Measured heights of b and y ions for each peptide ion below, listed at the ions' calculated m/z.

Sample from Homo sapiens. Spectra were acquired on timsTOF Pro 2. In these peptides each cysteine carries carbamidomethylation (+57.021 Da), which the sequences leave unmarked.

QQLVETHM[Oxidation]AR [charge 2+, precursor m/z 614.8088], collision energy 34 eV
<pre>
370.208; 64 [b3]
393.191; 100 [y3]
760.341; 35 [y6]
859.409; 44 [y7]
972.493; 58 [y8]
</pre>

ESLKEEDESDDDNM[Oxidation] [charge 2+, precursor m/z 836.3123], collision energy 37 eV
<pre>
280.096; 80 [y2]
330.166; 82 [b3]
625.177; 87 [y5]
712.209; 96 [y6]
716.346; 100 [b6]
831.373; 93 [b7]
956.279; 30 [y8]
960.416; 88 [b8]
1047.448; 34 [b9]
1085.321; 44 [y9]
1162.475; 50 [b10]
1214.364; 30 [y10]
1342.459; 87 [y11]
1392.529; 32 [b12]
1506.571; 44 [b13]
</pre>

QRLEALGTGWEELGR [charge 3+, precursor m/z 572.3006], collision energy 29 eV
<pre>
345.224; 55 [y3]
435.246; 98 [b8++]
474.267; 63 [y4]
598.331; 81 [b5]
603.310; 56 [y5]
711.415; 52 [b6]
768.436; 100 [b7]
789.389; 42 [y6]
846.410; 37 [y7]
926.505; 88 [b9]
947.458; 69 [y8]
1004.480; 74 [y9]
</pre>